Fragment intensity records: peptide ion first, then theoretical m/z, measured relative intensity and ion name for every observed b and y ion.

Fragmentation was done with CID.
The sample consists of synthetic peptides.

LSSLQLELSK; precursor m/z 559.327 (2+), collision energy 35
<201.12, 22> = b2
<234.14, 12> = y2
<288.16, 4> = b3
<347.23, 24> = y3
<359.21, 1> = y6^2
<401.24, 8> = b4
<459.27, 16> = y8^2
<476.27, 31> = y4
<502.78, 7> = y9^2
<529.30, 16> = b5
<589.36, 41> = y5
<642.38, 14> = b6
<717.41, 59> = y6
<771.42, 12> = b7
<830.50, 18> = y7
<884.51, 15> = b8
<917.53, 100> = y8
<971.54, 7> = b9
<1004.56, 23> = y9

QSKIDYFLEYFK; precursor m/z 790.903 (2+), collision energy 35
<294.18, 11> = y2
<457.28, 33> = b4
<572.30, 11> = b5
<586.29, 22> = y4
<683.36, 61> = y10^2
<699.37, 22> = y5
<717.85, 11> = b11^2
<726.87, 11> = y11^2
<846.44, 33> = y6
<995.52, 6> = b8
<1009.50, 100> = y7
<1124.56, 89> = b9
<1237.61, 44> = y9
<1287.63, 6> = b10
<1365.71, 11> = y10
<1434.69, 6> = b11

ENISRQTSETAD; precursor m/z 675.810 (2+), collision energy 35
<205.08, 2> = y2
<244.09, 2> = b2
<306.13, 8> = y3
<415.21, 1> = b7^2
<435.17, 5> = y4
<444.21, 5> = b4
<454.21, 4> = y8^2
<522.20, 3> = y5
<554.27, 6> = y10^2
<573.77, 32> = b10^2
<600.31, 95> = b5
<609.29, 100> = b11^2
<623.25, 7> = y6
<728.37, 5> = b6
<751.31, 3> = y7
<829.42, 12> = b7
<907.41, 4> = y8
<916.45, 10> = b8
<994.44, 9> = y9
<1045.49, 25> = b9
<1146.54, 3> = b10